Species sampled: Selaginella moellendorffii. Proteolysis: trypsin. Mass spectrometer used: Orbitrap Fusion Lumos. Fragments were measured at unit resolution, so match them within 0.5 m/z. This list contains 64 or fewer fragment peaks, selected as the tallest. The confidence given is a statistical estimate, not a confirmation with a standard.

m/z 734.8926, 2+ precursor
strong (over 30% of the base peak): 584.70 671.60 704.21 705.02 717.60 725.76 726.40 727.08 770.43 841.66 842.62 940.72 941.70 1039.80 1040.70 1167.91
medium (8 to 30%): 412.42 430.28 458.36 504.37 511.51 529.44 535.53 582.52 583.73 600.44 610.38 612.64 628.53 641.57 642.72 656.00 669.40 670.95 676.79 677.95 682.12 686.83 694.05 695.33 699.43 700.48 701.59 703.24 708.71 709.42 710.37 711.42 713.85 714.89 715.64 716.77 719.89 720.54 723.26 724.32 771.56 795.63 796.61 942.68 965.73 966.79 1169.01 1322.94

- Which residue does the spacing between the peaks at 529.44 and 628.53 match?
  Gap: 99.09 | Match: valine (V) | Residue mass: 99.07

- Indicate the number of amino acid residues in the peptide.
  16 residues.

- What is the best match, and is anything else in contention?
  1. ASSALVVAEHGGGSVK 0.99

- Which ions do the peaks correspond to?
  412.42 b5-H2O; 504.37 y6; 511.51 b6-H2O; 529.44 b6; 612.64 y13²⁺ or b14²⁺; 628.53 b7; 641.57 y7; 725.76 precursor-H2O²⁺; 770.43 y8; 771.56 y8 13C; 841.66 y9; 842.62 y9 13C; 940.72 y10; 941.70 y10 13C; 965.73 b10; 1039.80 y11; 1040.70 y11 13C; 1322.94 b15

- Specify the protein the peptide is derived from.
  Electron transfer flavoprotein alpha/beta-subunit N-terminal domain-containing protein (SELMODRAFT_111168, D8S7Z4), residues 2 to 17.

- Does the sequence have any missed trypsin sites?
  None.

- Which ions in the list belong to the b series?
  b6, b7, b10 and b15.

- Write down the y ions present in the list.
  y6, y7, y8, y9, y10 and y11.